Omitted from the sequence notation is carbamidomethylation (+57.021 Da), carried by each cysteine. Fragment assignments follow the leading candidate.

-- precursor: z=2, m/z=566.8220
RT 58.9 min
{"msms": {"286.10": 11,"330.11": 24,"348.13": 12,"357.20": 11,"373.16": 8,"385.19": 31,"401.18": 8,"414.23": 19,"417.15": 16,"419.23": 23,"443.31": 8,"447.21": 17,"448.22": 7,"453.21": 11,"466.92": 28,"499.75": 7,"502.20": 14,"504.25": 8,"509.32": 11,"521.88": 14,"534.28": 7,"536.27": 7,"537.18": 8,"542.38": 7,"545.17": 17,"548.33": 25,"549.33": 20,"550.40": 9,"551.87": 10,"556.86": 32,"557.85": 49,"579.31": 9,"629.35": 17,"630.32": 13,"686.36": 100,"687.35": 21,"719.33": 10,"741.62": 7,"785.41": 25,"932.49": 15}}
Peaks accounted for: 414.23 y4; 542.38 y5 +Q; 629.35 y6 +S; 686.36 y7 +G; 785.41 y8 +V; 932.49 y9 +F; 466.92 y9++; 348.13 b3 +ISF; 447.21 b4 +V; 504.25 b5 +G; 719.33 b7 +SQ; 330.11 b3-H2O; 419.23 a4; 557.85 precursor-H2O++; 448.22 b4 isotope; 687.35 y7 isotope
Match: ISFVGSQPVAK, probability 99%
Modified residues: none
Calculated monoisotopic mass: 1131.6288 Da
Error: +0.6 ppm
Cleavages seen: 6 of 10
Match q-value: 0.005
Source protein: Malonate-semialdehyde dehydrogenase (iolA, A0A7W0BYU4)
Species: Thermaerobacillus caldiproteolyticus
Residues the ladder does not order: I1-S2, P8-K11

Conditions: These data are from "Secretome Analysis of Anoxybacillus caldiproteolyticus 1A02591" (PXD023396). Taxonomy: Thermaerobacillus caldiproteolyticus. Conditions of this sample: strain: 1A02591; material: culture supernatant (secretome); medium: casein medium (0.3% casein, 0.2% yeast extract, artificial seawater, pH 7.5); time: 12 h growth at 55°C; extract: TCA/acetone precipitated proteins, trypsin digest; genome: JAEILW000000000. Proteins were subjected to digestion with trypsin. Peptides were fragmented with CID and the spectra were recorded on LTQ Orbitrap Elite. Fragment tolerance: 0.5 m/z.